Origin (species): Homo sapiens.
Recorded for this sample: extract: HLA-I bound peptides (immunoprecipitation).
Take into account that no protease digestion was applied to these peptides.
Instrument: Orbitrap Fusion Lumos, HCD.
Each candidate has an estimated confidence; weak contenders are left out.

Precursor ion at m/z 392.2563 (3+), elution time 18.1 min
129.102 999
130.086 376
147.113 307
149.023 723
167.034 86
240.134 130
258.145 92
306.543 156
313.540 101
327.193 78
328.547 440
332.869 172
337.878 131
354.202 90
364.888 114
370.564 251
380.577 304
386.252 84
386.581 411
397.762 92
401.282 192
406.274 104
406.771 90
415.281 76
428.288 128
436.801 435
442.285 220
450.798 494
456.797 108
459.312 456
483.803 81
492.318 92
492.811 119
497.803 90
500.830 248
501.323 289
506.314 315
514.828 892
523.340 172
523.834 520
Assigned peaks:
y_1-H2O 129.102
y_1-NH3 130.086
y_1 147.113
y_2-NH3 258.145
parent-H2O^3 386.252
parent-NH3^3 386.581
b_6-H2O^2 406.274
b_6-NH3^2 406.771
b_6^2 415.281
b_7-NH3^2 442.285
b_7^2 450.798
y_8-NH3^2 501.323
b_8-NH3^2 506.314
b_8^2 514.828
Suggested sequence: RLRKKFAQK, 0.90
Modifications: none
Chemical formula: C53H95N19O11
Calculated mass: 1173.7458 Da
Explained intensity: 46%
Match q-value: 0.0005
Protein's organism: Homo sapiens
Neutral mass: 1173.747 Da
Residues the ladder does not order: R1-F6